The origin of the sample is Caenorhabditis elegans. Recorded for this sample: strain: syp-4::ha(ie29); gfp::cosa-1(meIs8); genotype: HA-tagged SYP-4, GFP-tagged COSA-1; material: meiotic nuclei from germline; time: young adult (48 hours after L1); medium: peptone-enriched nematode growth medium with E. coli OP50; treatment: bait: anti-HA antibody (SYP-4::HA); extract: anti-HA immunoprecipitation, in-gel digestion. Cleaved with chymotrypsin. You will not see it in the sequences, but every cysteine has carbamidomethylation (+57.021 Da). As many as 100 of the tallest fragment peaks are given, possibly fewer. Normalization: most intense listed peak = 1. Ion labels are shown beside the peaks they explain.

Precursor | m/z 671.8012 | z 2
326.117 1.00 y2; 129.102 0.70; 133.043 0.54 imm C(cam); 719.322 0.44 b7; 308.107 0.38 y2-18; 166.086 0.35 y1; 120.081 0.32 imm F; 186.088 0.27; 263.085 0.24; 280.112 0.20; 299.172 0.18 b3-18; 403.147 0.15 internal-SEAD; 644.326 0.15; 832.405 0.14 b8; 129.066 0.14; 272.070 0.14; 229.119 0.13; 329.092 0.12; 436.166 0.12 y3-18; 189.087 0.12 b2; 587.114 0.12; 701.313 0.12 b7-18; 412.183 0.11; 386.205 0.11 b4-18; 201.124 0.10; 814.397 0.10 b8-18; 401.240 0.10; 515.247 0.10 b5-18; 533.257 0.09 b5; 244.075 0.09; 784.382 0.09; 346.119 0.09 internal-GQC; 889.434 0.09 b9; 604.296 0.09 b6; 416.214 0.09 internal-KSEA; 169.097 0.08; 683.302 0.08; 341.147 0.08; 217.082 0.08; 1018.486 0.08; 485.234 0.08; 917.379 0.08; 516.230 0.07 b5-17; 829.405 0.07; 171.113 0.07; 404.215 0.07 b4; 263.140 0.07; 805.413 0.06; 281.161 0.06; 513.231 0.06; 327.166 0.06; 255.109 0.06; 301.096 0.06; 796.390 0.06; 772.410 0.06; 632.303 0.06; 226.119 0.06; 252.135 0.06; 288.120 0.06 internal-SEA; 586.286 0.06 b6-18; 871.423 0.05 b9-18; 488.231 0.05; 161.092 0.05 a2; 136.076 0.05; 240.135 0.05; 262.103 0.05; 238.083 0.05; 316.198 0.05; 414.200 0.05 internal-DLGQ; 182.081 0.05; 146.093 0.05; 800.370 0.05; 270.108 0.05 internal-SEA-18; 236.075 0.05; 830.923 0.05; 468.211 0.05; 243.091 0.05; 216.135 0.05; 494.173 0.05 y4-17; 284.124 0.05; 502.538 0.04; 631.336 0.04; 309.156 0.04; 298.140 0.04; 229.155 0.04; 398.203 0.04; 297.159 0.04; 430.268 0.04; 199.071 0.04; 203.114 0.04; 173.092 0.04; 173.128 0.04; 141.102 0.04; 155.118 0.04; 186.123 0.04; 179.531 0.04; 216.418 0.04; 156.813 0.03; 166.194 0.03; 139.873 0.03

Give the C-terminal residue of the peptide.
Phenylalanine, i.e. F.

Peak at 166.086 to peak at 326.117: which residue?
The match is cysteine (C) with carbamidomethylation: gap 160.031, residue mass 160.031.

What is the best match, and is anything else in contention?
STKSEADLGQCF (prob. 99%)

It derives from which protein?
Malate dehydrogenase (CELE_VF13D12L.3, G5EDW8), residues 308 to 319.

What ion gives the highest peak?
The ion observed at m/z 326.117 is y2. It represents the last 2 residues (CF), charge 1+.

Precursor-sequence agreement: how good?
Theoretical m/z 671.8008; mass error +0.6 ppm.